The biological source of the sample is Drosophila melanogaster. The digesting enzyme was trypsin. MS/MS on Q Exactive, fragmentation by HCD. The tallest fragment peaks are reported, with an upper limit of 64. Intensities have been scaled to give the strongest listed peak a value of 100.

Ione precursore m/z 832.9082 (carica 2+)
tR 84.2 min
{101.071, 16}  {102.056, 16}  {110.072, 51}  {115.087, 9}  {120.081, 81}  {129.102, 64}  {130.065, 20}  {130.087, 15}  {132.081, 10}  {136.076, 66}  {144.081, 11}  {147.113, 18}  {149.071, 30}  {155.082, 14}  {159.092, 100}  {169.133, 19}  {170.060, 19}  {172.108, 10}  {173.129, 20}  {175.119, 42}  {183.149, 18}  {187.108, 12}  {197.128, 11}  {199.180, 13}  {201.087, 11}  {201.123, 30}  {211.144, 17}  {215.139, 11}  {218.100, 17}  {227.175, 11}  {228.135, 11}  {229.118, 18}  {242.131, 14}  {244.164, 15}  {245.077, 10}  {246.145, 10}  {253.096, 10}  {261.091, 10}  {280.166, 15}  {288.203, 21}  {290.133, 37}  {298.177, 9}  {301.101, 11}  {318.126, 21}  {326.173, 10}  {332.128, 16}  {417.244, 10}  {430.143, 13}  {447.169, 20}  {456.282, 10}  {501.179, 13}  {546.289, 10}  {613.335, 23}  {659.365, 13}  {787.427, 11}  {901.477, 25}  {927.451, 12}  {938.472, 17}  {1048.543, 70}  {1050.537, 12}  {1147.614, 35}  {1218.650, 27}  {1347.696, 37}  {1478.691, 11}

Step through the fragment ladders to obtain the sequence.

The precursor's neutral mass is 1663.802 Da, given m/z 832.9082 and charge 2+.

y series (read from the C-terminus; start 19.018, water plus a proton):
y1 175.119: +156.101 = R
y2 288.203: +113.084 = L/I
y3 417.244: +129.041 = E
y4 546.289: +129.045 = E
y5 659.365: +113.076 = L/I
y6 787.427: +128.062 = Q
y7 901.477: +114.050 = N
y8 1048.543: +147.066 = F
y9 1147.614: +99.071 = V
y10 1218.650: +71.036 = A
y11 1347.696: +129.046 = E
Step from the final y ion to the whole peptide (MH+): 317.11 = a gap, perhaps M + W

b ladder as read from the N-terminus, with a proton (1.007) as the base:
b2 318.126: +317.119 = a gap, perhaps M + W
b3 447.169: +129.043 = E

Putting the steps together: <317.119>EAVFNQLEELR. This is not a full sequence. L stands for leucine or isoleucine, which have the same mass.

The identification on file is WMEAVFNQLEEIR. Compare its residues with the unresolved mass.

WM weighs 317.120, for the gap of 317.119.
Total: 1663.803 Da calculated, 1663.802 Da from the precursor.

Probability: 99%
Assigned peaks: 175.12 (y1) | 288.20 (y2) | 417.24 (y3) | 546.29 (y4) | 659.37 (y5) | 787.43 (y6) | 901.48 (y7) | 1048.54 (y8) | 1147.61 (y9) | 1218.65 (y10) | 1347.70 (y11) | 318.13 (b2) | 447.17 (b3) | 290.13 (a2) | 201.09 (internal-EA) | 261.09 (internal-ME) | 332.13 (internal-MEA) | 101.07 (Imm-Q) | 102.06 (Imm-E) | 120.08 (Imm-F) | 159.09 (Imm-W)